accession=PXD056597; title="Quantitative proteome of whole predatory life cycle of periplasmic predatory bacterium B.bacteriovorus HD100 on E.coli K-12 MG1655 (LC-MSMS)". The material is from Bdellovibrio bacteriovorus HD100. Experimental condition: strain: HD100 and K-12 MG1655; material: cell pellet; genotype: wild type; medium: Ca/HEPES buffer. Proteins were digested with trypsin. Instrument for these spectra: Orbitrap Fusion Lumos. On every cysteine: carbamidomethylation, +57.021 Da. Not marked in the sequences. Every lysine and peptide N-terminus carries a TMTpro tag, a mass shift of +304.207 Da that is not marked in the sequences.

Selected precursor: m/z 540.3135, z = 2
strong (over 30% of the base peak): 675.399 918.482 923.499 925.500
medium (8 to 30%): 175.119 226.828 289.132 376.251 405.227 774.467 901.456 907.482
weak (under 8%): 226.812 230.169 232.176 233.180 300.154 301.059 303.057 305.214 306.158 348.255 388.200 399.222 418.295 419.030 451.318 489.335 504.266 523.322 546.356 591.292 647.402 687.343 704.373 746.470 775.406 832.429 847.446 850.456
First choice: ALGEVMR, probability 0.99
Mods: only the fixed ones; Chemical formula: C40[13C]7H83N11[15N]2O13S; Bond coverage: 6 of 6; Taxon: Bdellovibrio bacteriovorus; Neutral mass: 1078.612 Da; Order not shown by the fragments: none
Fragment matches: 175.119 = y1; 289.132 = y2-NH3; 300.154 = int(LGE); 305.214 = intact tag; 306.158 = y2; 348.255 = a1; 376.251 = b1; 388.200 = y3-NH3; 399.222 = int(LGEV); 405.227 = y3; 489.335 = b2; 546.356 = b3; 591.292 = y5; 647.402 = a4; 675.399 = b4; 687.343 = y6-NH3; 704.373 = y6; 746.470 = a5; 774.467 = b5